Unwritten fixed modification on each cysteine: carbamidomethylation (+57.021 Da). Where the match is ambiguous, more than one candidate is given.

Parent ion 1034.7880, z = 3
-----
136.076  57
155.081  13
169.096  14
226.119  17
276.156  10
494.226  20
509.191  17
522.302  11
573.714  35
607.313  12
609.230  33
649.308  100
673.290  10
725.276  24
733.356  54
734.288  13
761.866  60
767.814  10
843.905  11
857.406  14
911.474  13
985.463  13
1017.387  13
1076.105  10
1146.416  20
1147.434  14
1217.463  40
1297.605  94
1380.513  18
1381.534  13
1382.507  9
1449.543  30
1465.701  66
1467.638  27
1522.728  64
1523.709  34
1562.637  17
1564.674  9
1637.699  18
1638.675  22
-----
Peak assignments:
276.156: y2
494.226: y4
607.313: y5
857.406: y7
985.463: y8
1297.605: y11
649.308: y11^2
1465.701: y13
733.356: y13^2
1522.728: y14
761.866: y14^2
1017.387: b9
509.191: b9^2
1146.416: b10
573.714: b10^2
1217.463: b11
609.230: b11^2
1380.513: b12
734.288: b13^2
1449.543: b13-18
725.276: b13-18^2
1562.637: b14-18
155.081: int. GP
169.096: int. PA
226.119: int. GPA
136.076: immonium Y
Best hit: NSMHVDM[Oxidation]ADEAYSIGPAPSQQSYLSMEK
Posterior probability: 55%
Could also be: NSM[Oxidation]HVDMADEAYSIGPAPSQQSYLSMEK [30%]
The site of the modification is ambiguous.
Taxon: Homo sapiens
Precursor neutral mass: 3101.342 Da

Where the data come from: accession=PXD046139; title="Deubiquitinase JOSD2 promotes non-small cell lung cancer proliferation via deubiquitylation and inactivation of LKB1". organism=Homo sapiens. Sample details: material: cell lysate affinity pull-down. Enzyme: trypsin. Fragmentation: HCD; instrument: Q Exactive Plus.